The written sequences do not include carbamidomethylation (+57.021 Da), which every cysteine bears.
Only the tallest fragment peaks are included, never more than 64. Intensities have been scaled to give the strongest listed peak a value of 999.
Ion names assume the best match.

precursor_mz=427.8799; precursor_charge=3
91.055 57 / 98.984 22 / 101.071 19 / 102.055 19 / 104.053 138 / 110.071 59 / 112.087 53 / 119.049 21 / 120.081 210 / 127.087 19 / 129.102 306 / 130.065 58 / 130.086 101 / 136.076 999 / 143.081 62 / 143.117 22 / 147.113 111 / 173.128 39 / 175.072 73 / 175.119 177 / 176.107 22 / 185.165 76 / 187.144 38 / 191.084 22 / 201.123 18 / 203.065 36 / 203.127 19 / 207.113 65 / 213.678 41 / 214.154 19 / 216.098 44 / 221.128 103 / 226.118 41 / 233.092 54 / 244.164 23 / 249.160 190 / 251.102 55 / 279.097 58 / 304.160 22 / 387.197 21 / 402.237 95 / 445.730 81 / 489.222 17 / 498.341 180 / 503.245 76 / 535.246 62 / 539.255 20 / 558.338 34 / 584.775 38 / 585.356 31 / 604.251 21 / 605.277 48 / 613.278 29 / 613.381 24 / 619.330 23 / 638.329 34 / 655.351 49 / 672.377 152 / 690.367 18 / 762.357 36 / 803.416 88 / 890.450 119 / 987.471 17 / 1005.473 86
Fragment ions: y_1 +K = 147.113; y_4 +PGT = 402.237; y_5 +R = 558.338; y_6 +N = 672.377; y_7 +M = 803.416; y_8 +S = 890.450; y_8^2+ = 445.730; y_9 +N(+0.98) = 1005.473; y_9^2+ = 503.245; y_10^2+ +Y = 584.775; b_8^2+ = 489.222; y_1-H2O = 129.102; y_1-NH3 = 130.086; y_6-NH3 = 655.351; y_9-H2O = 987.471; a_2 = 249.160; N(+0.98)S-CO internal = 175.072; N(+0.98)S internal = 203.065; YN(+0.98)-CO internal = 251.102; YN(+0.98) internal = 279.097; imm M = 104.053; imm R-NH3 = 112.087; imm Y = 136.076
Top candidate: LYN(+0.98)SMNRPGTK
Probability: 0.99
Modified residues: deamidation on N3
Elemental formula: C54H88N16O18S
Monoisotopic mass: 1280.6183 Da
Intensity explained: 61%
Backbone bonds with an ion: 9 of 10
Source protein: Annexin (DPMN_098065, A0A9D4R6A9)
Position in protein: 264-274
Species: Dreissena polymorpha
Neutral mass: 1280.618 Da
Order taken from the database: G9-T10

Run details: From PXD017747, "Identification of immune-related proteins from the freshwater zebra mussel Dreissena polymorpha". The origin of the sample is Dreissena polymorpha. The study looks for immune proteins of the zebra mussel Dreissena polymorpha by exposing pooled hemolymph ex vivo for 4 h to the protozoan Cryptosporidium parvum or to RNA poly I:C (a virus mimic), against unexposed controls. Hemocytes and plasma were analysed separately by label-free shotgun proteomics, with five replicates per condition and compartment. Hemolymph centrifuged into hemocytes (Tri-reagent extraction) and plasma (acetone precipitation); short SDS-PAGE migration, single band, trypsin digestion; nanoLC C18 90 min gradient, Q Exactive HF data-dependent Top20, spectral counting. The proteins were cleaved with trypsin. The instrument in this experiment was Q Exactive HF.